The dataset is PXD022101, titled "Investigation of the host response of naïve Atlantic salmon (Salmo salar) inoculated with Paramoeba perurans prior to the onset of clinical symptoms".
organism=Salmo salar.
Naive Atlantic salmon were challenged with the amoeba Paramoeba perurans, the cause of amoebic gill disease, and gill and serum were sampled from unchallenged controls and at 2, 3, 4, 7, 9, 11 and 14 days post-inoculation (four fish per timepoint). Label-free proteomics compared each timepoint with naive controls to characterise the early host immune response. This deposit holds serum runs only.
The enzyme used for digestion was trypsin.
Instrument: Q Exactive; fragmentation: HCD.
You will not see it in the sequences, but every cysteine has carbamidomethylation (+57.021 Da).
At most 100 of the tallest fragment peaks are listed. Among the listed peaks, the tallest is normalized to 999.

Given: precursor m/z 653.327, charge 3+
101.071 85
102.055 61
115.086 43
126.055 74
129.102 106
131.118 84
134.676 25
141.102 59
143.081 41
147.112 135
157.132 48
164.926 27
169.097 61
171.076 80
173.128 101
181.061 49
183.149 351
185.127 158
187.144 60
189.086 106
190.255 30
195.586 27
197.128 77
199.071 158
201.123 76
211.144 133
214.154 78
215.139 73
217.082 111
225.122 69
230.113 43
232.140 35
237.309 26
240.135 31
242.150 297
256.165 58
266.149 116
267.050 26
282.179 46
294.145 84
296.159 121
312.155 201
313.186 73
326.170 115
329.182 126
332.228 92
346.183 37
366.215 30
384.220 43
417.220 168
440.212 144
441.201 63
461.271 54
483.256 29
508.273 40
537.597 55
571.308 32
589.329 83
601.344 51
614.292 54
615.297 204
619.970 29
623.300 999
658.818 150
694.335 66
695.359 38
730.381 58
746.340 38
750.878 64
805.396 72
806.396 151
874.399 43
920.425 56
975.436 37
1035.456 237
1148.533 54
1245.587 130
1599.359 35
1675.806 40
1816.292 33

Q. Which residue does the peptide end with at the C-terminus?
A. That is lysine (K).

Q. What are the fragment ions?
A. 147.112 y1; 332.228 y3; 461.271 y4; 589.329 y5; 805.396 y7; 920.425 y8; 1035.456 y9; 1148.533 y10; 1245.587 y11; 623.300 y11²⁺; 658.818 y12²⁺; 694.335 y13²⁺; 750.878 y14²⁺; 217.082 b2; 571.308 b5; 129.102 y1-H2O; 614.292 y11-H2O²⁺; 806.396 y15-NH3²⁺; 199.071 b2-H2O; 312.155 b3-H2O; 440.212 b4-H2O; 441.201 b4-NH3; 102.055 a1; 189.086 a2; 115.086 AA-CO internal; 141.102 AP-CO internal; 143.081 AA internal; 157.132 LA-CO internal; 169.097 AP internal; 173.128 SL-CO internal; 183.149 PI-CO internal; 185.127 LA internal; 201.123 SL internal; 211.144 PI internal; 214.154 LQ-CO internal; 240.135 AAP internal; 242.150 LQ internal; 256.165 LAA internal; 282.179 API internal; 313.186 QLA internal; 326.170 PID internal; 329.182 SLQ internal; 384.220 QLAA internal; 101.071 Imm-Q

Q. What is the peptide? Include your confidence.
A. ESLQLAAPIDDTDQEGKK
Reliability: very high

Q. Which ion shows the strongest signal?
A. The identity of the m/z 623.300 peak is y11²⁺: the last 11 residues (PIDDTDQEGKK), charge 2+.